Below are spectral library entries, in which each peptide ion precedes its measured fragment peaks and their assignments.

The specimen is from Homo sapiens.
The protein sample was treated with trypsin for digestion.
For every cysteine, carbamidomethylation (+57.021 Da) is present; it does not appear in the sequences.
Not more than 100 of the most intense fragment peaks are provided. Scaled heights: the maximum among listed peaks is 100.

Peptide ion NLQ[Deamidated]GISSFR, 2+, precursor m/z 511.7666
1198.510 (rel. 6)
1195.751 (rel. 4)
1134.507 (rel. 4)
1001.512 (rel. 3)
918.468 (rel. 26)
908.475 (rel. 6)
900.458 (rel. 2)
896.493 (rel. 3)
848.414 (rel. 2) (b8)
805.387 (rel. 2)
795.400 (rel. 100) (y7)
794.411 (rel. 4)
788.477 (rel. 2)
777.388 (rel. 16) (y7-H2O)
765.391 (rel. 3)
749.448 (rel. 2)
747.389 (rel. 3)
746.414 (rel. 5)
705.340 (rel. 3)
698.338 (rel. 8)
695.349 (rel. 2)
690.409 (rel. 2)
682.332 (rel. 4)
672.386 (rel. 3)
666.357 (rel. 72) (y6)
656.403 (rel. 2)
650.402 (rel. 5)
649.335 (rel. 2) (y6-NH3)
647.347 (rel. 11)
641.314 (rel. 4)
631.340 (rel. 2)
621.307 (rel. 2)
609.335 (rel. 7) (y5)
590.753 (rel. 2)
569.293 (rel. 3)
564.291 (rel. 2)
563.295 (rel. 2)
560.313 (rel. 2)
547.280 (rel. 2)
544.268 (rel. 2)
496.252 (rel. 24) (y4)
489.275 (rel. 2)
479.225 (rel. 3) (y4-NH3)
468.726 (rel. 2)
459.733 (rel. 2)
458.185 (rel. 3)
454.738 (rel. 2)
409.220 (rel. 4) (y3)
392.192 (rel. 2) (y3-NH3)
357.177 (rel. 7) (b3)
340.150 (rel. 2) (b3-NH3)
321.163 (rel. 3)
312.176 (rel. 2)
305.161 (rel. 3) (y2-NH3)
300.154 (rel. 2) (internal LQ[Deamidated]G)
298.138 (rel. 6)
253.130 (rel. 3)
249.161 (rel. 2)
244.165 (rel. 2)
243.133 (rel. 3) (internal LQ[Deamidated])
235.107 (rel. 4) (internal SF)
228.134 (rel. 17) (b2)
227.176 (rel. 3)
221.127 (rel. 3)
219.151 (rel. 2)
215.139 (rel. 5) (internal LQ[Deamidated]-CO)
211.108 (rel. 6) (b2-NH3)
207.113 (rel. 3) (internal SF-CO)
201.123 (rel. 5) (internal IS)
200.139 (rel. 68) (a2)
199.180 (rel. 6)
199.108 (rel. 2)
197.129 (rel. 2)
191.117 (rel. 3)
187.144 (rel. 3)
187.107 (rel. 2)
187.071 (rel. 2) (internal Q[Deamidated]G)
185.164 (rel. 3)
185.092 (rel. 2)
183.147 (rel. 2)
183.113 (rel. 14) (internal IS-H2O)
175.119 (rel. 19) (y1)
173.129 (rel. 6) (internal IS-CO)
171.113 (rel. 3) (internal GI)
171.076 (rel. 2)
169.134 (rel. 2)
169.097 (rel. 2)
159.113 (rel. 2)
159.092 (rel. 6)
159.076 (rel. 2) (internal Q[Deamidated]G-CO)
158.092 (rel. 4) (y1-NH3)
157.134 (rel. 2)
157.097 (rel. 2)
156.077 (rel. 2)
155.118 (rel. 9)
155.082 (rel. 2)
147.113 (rel. 8)
143.118 (rel. 11) (internal GI-CO)
141.102 (rel. 5)
141.066 (rel. 2)
Match probability: 0.99